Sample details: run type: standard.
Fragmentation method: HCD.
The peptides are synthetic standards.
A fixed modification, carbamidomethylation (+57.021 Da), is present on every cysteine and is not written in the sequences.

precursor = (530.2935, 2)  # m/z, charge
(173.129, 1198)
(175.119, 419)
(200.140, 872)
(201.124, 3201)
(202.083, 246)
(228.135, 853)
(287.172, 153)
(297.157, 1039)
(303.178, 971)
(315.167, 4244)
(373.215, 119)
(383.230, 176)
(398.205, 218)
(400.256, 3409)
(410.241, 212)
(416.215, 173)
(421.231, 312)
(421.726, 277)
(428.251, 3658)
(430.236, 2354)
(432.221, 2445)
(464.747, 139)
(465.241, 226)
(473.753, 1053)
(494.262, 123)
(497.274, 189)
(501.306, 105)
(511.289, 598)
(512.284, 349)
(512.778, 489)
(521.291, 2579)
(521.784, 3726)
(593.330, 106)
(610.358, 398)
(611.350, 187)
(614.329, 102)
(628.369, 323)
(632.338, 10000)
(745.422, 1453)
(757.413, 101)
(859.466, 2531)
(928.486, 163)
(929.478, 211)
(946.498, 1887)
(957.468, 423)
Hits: {"ISNITVEQR": "99%"}
PTMs: none | Molecular formula: C44H78N14O16 | Calculated mass: 1058.5720 Da | Precursor mass error: +0.4 ppm | Explained intensity: 96% | Bonds covered: 7 of 8 | Precursor neutral mass: 1058.572 Da
Peak labels:
175.119: y1
303.178: y2
432.221: y3
632.338: y5
745.422: y6
373.215: y6^2+
859.466: y7
430.236: y7^2+
946.498: y8
473.753: y8^2+
201.124: b2
315.167: b3
428.251: b4
628.369: b6
757.413: b7
614.329: y5-H2O
421.231: y7-H2O^2+
421.726: y7-NH3^2+
928.486: y8-H2O
929.478: y8-NH3
464.747: y8-H2O^2+
465.241: y8-NH3^2+
297.157: b3-H2O
410.241: b4-H2O
511.289: b5-H2O
610.358: b6-H2O
173.129: a2
287.172: a3
400.256: a4
521.291: parent-H2O^2+
521.784: parent-NH3^2+
200.140: int. NI-CO
202.083: int. SN
228.135: int. NI
416.215: int. SNIT